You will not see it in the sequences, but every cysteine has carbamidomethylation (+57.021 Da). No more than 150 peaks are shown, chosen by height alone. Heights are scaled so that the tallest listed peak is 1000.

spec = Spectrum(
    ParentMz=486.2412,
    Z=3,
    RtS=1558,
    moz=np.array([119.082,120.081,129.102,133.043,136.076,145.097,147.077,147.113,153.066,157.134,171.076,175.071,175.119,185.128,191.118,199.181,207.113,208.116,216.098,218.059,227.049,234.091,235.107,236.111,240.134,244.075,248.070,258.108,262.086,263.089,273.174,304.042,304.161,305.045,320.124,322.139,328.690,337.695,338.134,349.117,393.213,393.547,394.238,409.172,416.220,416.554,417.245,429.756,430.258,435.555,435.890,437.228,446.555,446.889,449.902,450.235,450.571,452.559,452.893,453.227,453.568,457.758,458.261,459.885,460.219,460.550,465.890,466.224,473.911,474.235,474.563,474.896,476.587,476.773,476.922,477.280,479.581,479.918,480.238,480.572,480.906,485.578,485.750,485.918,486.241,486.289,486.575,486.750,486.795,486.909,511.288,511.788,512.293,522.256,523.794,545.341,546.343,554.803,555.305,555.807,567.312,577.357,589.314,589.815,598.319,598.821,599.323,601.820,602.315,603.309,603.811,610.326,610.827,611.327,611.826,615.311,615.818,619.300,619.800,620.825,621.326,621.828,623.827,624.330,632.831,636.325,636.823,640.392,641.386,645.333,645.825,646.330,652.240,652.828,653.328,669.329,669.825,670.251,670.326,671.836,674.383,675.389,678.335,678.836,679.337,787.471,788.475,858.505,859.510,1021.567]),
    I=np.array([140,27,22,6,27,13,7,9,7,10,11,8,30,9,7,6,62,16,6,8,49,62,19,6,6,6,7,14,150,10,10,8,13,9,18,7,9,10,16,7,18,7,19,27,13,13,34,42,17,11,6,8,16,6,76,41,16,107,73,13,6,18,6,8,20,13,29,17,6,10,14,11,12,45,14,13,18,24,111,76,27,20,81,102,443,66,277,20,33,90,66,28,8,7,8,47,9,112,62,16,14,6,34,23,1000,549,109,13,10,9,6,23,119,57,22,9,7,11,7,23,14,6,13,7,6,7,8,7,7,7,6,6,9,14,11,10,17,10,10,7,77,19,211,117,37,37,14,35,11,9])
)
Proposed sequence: TCSSYAIEKIER (confidence 99%)
Modifications: only the fixed ones; Elemental formula: C61H101N17O22S; Error: -0.7 ppm; Observed mass: 1455.702 Da; Residues the ladder does not order: none
Peak identities: 175.119 y1, 304.161 y2, 417.245 y3, 545.341 y4, 273.174 y4^2, 674.383 y5, 337.695 y5^2, 787.471 y6, 394.238 y6^2, 858.505 y7, 429.756 y7^2, 1021.567 y8, 511.288 y8^2, 554.803 y9^2, 598.319 y10^2, 678.335 y11^2, 452.559 y11^3, 262.086 b2, 349.117 b3, 670.251 b6, 328.690 y5-H2O^2, 589.314 y10-H2O^2, 669.329 y11-H2O^2, 669.825 y11-NH3^2, 244.075 b2-H2O, 652.240 b6-H2O, 234.091 a2, 480.238 precursor-H2O^3, 486.241 precursor^3, 147.077 int SS-CO, 157.134 int AI-CO, 175.071 int SS, 185.128 int AI, 207.113 int YA-CO, 235.107 int YA, 248.070 int CS, 320.124 int SSY-H2O, 322.139 int SYA, 338.134 int SSY, 409.172 int SSYA, 133.043 immonium C(cam), 136.076 immonium Y, 208.116 int YA-CO 13C, 236.111 int YA 13C, 263.089 b2 13C, 430.258 y7^2 13C, 452.893 y11^3 13C, 453.227 y11^3 13C2, 480.572 precursor-H2O^3 13C, 480.906 precursor-H2O^3 13C2, 486.575 precursor^3 13C, 486.909 precursor^3 13C2, 511.788 y8^2 13C, 512.293 y8^2 13C2, 546.343 y4 13C, 555.305 y9^2 13C, 555.807 y9^2 13C2, 589.815 y10-H2O^2 13C, 598.821 y10^2 13C, 599.323 y10^2 13C2, 670.326 y11-NH3^2 13C, 675.389 y5 13C, 678.836 y11^2 13C, 679.337 y11^2 13C2, 788.475 y6 13C, 859.510 y7 13C

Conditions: The sample: run type: standard. Fragmentation | HCD. Source: synthetic peptides.